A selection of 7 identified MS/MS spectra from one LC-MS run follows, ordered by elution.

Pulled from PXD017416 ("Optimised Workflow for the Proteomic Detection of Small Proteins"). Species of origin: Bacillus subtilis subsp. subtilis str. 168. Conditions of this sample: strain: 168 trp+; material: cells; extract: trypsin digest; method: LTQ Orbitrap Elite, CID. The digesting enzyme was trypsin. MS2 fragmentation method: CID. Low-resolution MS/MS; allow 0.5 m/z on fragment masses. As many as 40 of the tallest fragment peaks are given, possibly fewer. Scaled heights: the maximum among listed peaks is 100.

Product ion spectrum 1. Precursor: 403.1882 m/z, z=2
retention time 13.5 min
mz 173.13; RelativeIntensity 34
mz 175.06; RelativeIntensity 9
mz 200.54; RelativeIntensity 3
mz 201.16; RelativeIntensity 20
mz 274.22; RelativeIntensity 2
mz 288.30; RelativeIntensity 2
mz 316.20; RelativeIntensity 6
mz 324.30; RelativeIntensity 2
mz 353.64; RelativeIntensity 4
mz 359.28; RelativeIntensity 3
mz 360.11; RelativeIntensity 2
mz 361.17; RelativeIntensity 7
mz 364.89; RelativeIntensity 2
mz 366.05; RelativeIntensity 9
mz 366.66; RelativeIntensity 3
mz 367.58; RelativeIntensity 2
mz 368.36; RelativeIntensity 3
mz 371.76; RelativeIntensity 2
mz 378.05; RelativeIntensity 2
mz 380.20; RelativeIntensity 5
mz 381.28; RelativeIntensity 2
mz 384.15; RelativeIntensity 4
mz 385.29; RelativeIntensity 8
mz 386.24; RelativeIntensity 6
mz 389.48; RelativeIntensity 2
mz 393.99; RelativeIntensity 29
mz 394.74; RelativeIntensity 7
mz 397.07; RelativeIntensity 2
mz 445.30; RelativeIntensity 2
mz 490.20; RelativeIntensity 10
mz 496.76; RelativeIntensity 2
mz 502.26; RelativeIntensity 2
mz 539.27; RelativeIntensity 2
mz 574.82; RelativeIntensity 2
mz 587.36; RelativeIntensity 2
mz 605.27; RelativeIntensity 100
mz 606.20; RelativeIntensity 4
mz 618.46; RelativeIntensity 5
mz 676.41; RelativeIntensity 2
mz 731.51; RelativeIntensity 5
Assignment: SLDEGER (0.99)
Ion assignments: 173.13 a2, 175.06 y1, 201.16 b2, 288.30 a3, 316.20 b3, 361.17 y3, 393.99 parent-H2O^2+, 445.30 b4, 490.20 y4, 502.26 b5, 587.36 y5-H2O, 605.27 y5, 606.20 y5 M+1

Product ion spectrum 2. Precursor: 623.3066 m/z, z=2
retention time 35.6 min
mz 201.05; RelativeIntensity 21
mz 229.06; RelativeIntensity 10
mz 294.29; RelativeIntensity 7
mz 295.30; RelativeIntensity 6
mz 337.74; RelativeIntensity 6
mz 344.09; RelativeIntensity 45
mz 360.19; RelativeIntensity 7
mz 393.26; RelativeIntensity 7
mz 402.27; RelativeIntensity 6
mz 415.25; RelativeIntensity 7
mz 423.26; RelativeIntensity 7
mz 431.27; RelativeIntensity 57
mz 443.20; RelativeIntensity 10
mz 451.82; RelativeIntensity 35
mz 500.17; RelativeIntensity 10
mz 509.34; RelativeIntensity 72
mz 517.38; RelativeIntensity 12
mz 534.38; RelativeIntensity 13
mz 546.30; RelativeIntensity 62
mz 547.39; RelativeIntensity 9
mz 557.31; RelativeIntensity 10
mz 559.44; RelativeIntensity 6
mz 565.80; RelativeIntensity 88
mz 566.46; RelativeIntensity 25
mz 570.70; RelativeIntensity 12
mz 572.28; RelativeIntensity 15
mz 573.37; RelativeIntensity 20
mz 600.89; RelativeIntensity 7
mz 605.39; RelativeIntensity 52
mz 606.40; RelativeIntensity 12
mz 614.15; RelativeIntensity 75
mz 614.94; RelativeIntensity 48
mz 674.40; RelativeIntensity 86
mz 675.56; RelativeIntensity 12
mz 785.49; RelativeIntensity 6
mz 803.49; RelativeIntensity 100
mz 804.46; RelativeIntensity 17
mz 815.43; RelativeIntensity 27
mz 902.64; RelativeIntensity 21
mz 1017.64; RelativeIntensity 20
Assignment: DLDVEKDAQGR (0.99)
Ion assignments: 201.05 a2, 229.06 b2, 337.74 y6^2+, 344.09 b3, 360.19 y3, 393.26 y7-H2O^2+, 402.27 y7^2+, 415.25 a4, 431.27 y4, 443.20 b4, 451.82 y8^2+, 509.34 y9^2+, 546.30 y5, 547.39 y5 M+1, 565.80 y10^2+, 572.28 b5, 614.15 parent-H2O^2+, 674.40 y6, 675.56 y6 M+1, 785.49 y7-H2O, 803.49 y7, 804.46 y7 M+1, 815.43 b7, 902.64 y8, 1017.64 y9

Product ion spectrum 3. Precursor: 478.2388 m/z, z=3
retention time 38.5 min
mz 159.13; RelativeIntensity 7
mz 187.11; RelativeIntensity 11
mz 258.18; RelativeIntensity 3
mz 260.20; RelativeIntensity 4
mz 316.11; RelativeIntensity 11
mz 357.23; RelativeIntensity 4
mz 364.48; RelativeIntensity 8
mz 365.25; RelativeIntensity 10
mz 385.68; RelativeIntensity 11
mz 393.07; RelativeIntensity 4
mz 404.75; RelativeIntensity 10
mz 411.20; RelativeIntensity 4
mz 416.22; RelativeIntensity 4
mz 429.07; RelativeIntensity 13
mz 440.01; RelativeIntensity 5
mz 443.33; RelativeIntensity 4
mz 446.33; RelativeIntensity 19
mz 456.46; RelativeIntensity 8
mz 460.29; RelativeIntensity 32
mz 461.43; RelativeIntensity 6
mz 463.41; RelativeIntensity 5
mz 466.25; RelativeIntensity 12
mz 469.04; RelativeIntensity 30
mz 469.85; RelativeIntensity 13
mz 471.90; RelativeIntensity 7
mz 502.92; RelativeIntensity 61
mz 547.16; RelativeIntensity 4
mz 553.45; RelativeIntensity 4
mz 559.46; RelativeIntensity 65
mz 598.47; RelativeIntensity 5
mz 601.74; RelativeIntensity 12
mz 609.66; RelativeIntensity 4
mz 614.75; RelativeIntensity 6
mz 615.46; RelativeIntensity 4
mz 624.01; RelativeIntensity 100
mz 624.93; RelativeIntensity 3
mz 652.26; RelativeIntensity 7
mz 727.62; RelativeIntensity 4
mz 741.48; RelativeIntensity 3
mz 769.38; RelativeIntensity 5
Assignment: DAEIIYGHNATTK (0.90)
Ion assignments: 159.13 a2, 187.11 b2, 316.11 b3, 364.48 y7^2+, 411.20 b4-H2O, 429.07 b4, 446.33 y8^2+, 502.92 y9^2+, 559.46 y10^2+, 624.01 y11^2+

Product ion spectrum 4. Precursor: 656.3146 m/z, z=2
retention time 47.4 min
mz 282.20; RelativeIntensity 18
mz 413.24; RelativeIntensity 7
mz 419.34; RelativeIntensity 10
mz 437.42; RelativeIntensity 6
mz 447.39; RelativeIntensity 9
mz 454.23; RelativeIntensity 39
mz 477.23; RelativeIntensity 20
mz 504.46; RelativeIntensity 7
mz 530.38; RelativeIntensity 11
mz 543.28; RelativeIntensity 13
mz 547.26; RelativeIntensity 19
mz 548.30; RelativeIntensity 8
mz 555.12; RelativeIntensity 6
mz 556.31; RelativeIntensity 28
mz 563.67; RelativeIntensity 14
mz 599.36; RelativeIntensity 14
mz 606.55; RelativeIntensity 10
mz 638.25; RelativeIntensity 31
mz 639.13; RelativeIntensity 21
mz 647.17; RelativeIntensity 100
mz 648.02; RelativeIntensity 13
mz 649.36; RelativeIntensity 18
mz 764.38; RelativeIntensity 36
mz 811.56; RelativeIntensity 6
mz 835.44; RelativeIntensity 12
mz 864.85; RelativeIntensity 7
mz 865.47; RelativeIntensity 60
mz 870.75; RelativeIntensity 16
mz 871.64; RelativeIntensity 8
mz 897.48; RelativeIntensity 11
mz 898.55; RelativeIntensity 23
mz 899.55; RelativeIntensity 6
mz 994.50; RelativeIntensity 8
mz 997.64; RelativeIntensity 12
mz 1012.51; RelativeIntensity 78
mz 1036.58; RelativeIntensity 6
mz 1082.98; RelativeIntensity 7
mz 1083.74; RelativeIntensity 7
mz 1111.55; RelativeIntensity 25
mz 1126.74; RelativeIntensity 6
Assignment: VTVFTDGDGGTSR (0.99)
Ion assignments: 282.20 b3-H2O, 419.34 a4, 447.39 b4, 477.23 y5, 530.38 b5-H2O, 547.26 y11-H2O^2+, 556.31 y11^2+, 647.17 parent-H2O^2+, 649.36 y7, 764.38 y8, 835.44 b8, 865.47 y9, 994.50 y10-H2O, 1012.51 y10, 1111.55 y11

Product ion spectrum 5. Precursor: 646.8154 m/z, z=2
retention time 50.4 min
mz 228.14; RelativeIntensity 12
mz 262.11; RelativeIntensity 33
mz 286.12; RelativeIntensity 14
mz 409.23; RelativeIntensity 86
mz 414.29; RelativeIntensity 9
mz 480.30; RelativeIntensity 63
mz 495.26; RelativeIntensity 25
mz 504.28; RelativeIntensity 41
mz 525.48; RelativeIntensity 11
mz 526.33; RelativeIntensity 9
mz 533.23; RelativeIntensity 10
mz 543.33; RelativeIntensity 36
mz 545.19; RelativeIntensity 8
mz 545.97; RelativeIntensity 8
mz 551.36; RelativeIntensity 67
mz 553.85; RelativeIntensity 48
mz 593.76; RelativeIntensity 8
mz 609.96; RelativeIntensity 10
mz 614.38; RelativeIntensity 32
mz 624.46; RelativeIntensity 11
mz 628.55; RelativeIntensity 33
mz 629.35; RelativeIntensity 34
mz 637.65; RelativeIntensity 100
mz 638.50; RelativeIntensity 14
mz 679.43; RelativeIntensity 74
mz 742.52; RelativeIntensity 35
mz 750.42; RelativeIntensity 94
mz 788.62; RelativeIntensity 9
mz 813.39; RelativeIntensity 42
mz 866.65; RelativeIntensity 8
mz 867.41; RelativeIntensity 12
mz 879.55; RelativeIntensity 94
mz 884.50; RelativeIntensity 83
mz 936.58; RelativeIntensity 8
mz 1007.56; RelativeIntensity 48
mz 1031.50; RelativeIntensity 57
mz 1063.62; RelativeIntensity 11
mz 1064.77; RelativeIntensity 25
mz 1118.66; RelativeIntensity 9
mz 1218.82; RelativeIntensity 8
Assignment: GEVQEAQAAFSR (0.99)
Ion assignments: 262.11 y2, 286.12 b3, 409.23 y3, 414.29 b4, 480.30 y4, 495.26 y9-H2O^2+, 504.28 y9^2+, 543.33 b5, 551.36 y5, 553.85 y10^2+, 614.38 b6, 637.65 parent-H2O^2+, 679.43 y6, 742.52 b7, 750.42 y7, 813.39 b8, 867.41 b9-NH3, 879.55 y8, 884.50 b9, 1007.56 y9, 1031.50 b10, 1118.66 b11

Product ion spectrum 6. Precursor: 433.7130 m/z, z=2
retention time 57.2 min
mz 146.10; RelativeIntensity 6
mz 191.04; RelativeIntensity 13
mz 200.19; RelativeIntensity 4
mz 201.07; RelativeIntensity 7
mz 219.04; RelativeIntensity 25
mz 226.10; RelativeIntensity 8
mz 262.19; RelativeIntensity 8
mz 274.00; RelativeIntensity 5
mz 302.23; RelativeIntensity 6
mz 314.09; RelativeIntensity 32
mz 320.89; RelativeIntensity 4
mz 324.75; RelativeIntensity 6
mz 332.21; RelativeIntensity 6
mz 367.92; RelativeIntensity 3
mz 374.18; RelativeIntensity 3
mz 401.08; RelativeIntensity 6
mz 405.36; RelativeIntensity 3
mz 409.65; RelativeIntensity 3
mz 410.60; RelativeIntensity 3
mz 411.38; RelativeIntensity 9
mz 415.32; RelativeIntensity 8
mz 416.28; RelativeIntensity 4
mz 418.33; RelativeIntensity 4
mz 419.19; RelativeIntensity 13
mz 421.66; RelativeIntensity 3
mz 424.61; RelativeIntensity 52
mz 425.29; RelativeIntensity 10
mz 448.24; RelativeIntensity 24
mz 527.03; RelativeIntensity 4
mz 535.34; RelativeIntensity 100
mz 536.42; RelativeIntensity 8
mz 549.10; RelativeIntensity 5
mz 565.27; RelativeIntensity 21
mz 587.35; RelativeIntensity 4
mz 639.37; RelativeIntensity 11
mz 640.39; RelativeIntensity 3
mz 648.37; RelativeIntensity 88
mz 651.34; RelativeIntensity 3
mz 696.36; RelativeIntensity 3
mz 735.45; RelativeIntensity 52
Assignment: MSISWSR (0.99)
Ion assignments: 191.04 a2, 201.07 b2-H2O, 219.04 b2, 262.19 y2, 314.09 b3-H2O, 324.75 y5^2+, 332.21 b3, 419.19 b4, 424.61 parent-H2O^2+, 448.24 y3, 535.34 y4, 536.42 y4 M+1, 587.35 b5-H2O, 648.37 y5, 735.45 y6

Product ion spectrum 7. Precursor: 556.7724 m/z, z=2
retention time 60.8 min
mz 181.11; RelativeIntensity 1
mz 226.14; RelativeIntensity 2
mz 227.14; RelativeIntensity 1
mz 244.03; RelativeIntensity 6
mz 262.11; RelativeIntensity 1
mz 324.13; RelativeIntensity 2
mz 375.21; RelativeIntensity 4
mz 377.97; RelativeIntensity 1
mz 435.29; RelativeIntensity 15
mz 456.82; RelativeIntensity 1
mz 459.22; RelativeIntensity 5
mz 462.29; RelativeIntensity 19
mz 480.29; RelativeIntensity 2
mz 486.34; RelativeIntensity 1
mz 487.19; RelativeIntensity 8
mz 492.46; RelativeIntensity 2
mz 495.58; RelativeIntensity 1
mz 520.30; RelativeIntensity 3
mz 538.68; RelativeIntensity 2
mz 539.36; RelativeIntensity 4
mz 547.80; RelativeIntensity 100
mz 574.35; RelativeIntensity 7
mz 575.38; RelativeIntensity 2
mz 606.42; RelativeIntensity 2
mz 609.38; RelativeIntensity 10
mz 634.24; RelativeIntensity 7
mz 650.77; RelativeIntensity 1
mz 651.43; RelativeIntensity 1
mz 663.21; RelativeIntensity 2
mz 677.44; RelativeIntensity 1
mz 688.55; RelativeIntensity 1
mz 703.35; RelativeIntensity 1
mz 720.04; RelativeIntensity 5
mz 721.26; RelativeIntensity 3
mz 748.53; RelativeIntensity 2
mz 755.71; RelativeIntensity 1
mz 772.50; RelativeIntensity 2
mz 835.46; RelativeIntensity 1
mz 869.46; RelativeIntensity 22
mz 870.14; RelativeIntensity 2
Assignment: QDPYFSSIR (0.99)
Ion assignments: 244.03 b2, 375.21 y3, 435.29 y7^2+, 462.29 y4, 487.19 b4-NH3, 547.80 parent-H2O^2+, 609.38 y5, 634.24 b5-NH3, 869.46 y7